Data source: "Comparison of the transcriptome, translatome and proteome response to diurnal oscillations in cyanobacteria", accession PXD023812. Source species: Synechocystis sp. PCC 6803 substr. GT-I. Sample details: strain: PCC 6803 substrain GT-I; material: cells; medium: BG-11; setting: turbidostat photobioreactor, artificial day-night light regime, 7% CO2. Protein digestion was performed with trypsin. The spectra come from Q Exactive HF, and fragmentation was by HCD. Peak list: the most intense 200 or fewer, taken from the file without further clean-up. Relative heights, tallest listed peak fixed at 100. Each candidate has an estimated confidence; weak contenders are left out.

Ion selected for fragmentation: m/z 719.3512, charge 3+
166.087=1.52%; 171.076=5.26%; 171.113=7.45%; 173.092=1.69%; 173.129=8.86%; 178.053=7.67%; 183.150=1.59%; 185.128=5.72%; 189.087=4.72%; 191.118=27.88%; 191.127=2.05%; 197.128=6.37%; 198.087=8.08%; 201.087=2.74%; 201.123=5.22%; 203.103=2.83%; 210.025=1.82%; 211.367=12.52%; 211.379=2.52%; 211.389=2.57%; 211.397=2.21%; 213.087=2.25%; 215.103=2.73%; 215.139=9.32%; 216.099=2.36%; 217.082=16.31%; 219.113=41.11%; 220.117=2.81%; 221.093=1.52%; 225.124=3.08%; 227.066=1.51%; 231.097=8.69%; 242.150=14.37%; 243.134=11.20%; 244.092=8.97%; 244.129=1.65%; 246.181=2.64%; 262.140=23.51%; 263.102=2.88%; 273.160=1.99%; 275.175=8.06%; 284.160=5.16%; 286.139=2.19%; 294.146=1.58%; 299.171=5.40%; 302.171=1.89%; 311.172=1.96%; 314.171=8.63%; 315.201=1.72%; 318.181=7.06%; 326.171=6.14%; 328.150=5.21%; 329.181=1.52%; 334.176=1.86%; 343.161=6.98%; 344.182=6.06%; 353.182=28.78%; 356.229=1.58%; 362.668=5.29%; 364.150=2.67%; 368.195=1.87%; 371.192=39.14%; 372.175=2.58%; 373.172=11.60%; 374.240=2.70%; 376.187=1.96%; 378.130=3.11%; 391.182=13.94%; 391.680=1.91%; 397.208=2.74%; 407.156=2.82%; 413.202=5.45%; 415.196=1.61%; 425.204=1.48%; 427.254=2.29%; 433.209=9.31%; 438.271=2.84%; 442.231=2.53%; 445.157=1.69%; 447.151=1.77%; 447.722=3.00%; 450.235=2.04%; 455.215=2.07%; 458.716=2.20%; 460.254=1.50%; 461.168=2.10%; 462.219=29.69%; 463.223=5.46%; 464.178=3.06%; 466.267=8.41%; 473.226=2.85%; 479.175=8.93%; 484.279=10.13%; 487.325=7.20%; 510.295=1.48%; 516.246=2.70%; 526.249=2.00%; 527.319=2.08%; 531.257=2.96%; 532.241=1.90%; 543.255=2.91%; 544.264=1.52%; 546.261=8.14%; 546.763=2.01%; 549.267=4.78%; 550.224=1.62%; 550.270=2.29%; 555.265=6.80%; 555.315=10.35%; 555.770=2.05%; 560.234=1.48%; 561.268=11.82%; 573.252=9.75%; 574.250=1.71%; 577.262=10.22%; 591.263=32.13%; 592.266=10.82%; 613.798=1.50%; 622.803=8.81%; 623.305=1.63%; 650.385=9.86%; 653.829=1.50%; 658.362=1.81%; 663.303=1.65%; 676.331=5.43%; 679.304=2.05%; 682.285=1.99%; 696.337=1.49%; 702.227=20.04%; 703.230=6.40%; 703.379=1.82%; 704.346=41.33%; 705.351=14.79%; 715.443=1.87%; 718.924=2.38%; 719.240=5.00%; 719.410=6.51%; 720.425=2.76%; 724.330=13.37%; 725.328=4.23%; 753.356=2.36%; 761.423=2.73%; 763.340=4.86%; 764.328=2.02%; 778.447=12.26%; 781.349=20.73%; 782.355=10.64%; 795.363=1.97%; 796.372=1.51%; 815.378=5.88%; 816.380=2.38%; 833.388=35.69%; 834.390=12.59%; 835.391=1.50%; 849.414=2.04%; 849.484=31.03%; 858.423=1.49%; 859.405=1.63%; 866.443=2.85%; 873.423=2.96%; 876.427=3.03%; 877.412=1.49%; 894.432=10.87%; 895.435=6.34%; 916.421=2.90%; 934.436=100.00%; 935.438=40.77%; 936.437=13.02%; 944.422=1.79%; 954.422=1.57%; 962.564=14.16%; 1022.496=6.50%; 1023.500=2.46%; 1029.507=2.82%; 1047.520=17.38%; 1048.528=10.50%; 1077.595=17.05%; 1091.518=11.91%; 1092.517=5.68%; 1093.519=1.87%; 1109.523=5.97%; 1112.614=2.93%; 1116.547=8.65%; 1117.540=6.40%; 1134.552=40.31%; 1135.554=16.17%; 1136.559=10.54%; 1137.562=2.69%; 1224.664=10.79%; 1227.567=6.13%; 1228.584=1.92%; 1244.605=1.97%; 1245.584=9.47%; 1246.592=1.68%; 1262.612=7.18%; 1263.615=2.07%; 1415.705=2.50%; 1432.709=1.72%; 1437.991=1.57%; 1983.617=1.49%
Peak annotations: y(2) (262.140), y(3) (391.182), y(4) (462.219), y(5) (591.263), y(6) (704.346), y(7) (833.388), y(8) (934.436), y(9) (1047.520), y(10) (1134.552), y(11) (1262.612), y(13) (1432.709), b(2) (219.113), b(3) (318.181), b(4) (433.209), b(5) (561.268), b(6) (724.330), b(7) (781.349), b(8) (894.432), b(9) (1022.496), b(10) (1109.523), y(2)-H2O (244.129), y(3)-H2O (373.172), y(5)-H2O (573.252), y(7)-H2O (815.378), y(8)-H2O (916.421), y(8)-H2O^2 (458.716), y(9)-H2O (1029.507), y(10)-H2O (1116.547), y(11)-H2O (1244.605), y(11)-NH3 (1245.584), y(11)-H2O^2 (622.803), b(4)-H2O (415.196), b(5)-H2O (543.255), b(7)-H2O (763.340), b(7)-NH3 (764.328), b(8)-H2O (876.427), b(8)-NH3 (877.412), b(10)-H2O (1091.518), a(2) (191.118), a(6) (696.337), a(7) (753.356), a(8) (866.443), internal-AV (171.113), internal-EA-CO (173.092), internal-SL-CO (173.129), internal-LT-H2O (197.128), internal-QS-H2O (198.087), internal-EA (201.087), internal-SL (201.123), internal-TE-CO (203.103), internal-TE-H2O (213.087), internal-VD (215.103), internal-LT (215.139), internal-QS (216.099), internal-YG (221.093), internal-EL-H2O (225.124), internal-TE (231.097), internal-LQ (242.150), internal-EL (243.134), internal-DQ (244.092), internal-SLT-H2O (284.160), internal-AVD (286.139), internal-GLQ (299.171), internal-SLT (302.171), internal-LQS-H2O (311.172), internal-LEA (314.171), internal-LTE-H2O (326.171), internal-LQS (329.181), internal-YGL (334.176), internal-VDQ (343.161), internal-LTE (344.182), internal-ELE (372.175), internal-DQY (407.156), internal-EAED (445.157), internal-DQYG (464.178), internal-TELE (473.226), b(2) 13C (220.117), y(4) 13C (463.223), y(5)-H2O 13C (574.250), y(5) 13C (592.266), y(11)-H2O^2 13C (623.305), y(6) 13C (705.351), b(6) 13C (725.328), b(7) 13C (782.355), y(7)-H2O 13C (816.380), y(7) 13C (834.390), y(7) 13C2 (835.391), b(8) 13C (895.435), y(8) 13C (935.438), y(8) 13C2 (936.437), b(9) 13C (1023.500), y(9) 13C (1048.528), b(10)-H2O 13C (1092.517), b(10)-H2O 13C2 (1093.519), y(10) 13C (1135.554), y(10) 13C2 (1136.559), y(10) 13C3 (1137.562), y(11)-NH3 13C (1246.592), y(11) 13C (1263.615)
Interpretation: FAVDQYGLQSLTELEAEDK, 0.99
Molecular formula: C95H146N22O35 | Theoretical neutral mass: 2155.0321 Da | Precursor error: -0.2 ppm | Matched intensity: 65% | Protein: Protein translocase subunit SecA (secA, Q55709) | Position in protein: 583-601 | Taxon: Synechocystis sp. | Precursor neutral mass: 2155.032 Da